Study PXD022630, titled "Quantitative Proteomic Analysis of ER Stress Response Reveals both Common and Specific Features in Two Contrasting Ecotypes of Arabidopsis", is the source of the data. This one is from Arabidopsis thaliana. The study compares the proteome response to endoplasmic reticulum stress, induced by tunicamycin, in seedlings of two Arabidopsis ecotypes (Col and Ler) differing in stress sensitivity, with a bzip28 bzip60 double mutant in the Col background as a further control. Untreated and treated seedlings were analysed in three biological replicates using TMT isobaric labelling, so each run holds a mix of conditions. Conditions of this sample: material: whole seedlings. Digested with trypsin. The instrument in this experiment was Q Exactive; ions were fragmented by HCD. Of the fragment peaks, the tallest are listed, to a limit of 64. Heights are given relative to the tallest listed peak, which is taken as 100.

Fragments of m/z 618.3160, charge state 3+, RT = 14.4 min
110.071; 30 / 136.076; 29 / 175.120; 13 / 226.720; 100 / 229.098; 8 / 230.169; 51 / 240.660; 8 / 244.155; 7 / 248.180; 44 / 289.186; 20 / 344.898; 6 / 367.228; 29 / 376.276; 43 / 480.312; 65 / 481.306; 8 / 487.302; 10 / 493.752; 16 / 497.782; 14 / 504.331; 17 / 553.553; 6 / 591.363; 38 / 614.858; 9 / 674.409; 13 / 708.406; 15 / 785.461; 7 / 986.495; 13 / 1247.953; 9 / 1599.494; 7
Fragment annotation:
376.28	y(1) +K[+229.1629]
504.33	y(2) +Q
591.36	y(3) +S
367.23	b(1) +[+229.1629]-H
480.31	b(2) +L
240.66	b(2)²⁺
289.19	b(3)²⁺ +P
708.41	b(4) +M
986.50	b(6) +YD
493.75	b(6)²⁺
487.30	y(2)-NH3
244.16	y(2)-NH3²⁺
674.41	y(4)-CH4SO
229.10	int(PM)
110.07	immonium H
136.08	immonium Y
230.17	cleaved tag
Proposed sequence: [+229.1629]-HLPMYDEM[+15.9949]SQK[+229.1629] (99%)
Formula: C75[13C]8H131N17[15N]2O24S2
Monoisotopic mass: 1851.9265 Da
Share of listed intensity explained: 65%
Backbone bonds with an ion: 8 of 10
Order taken from the database: Y5-D6, E7-M8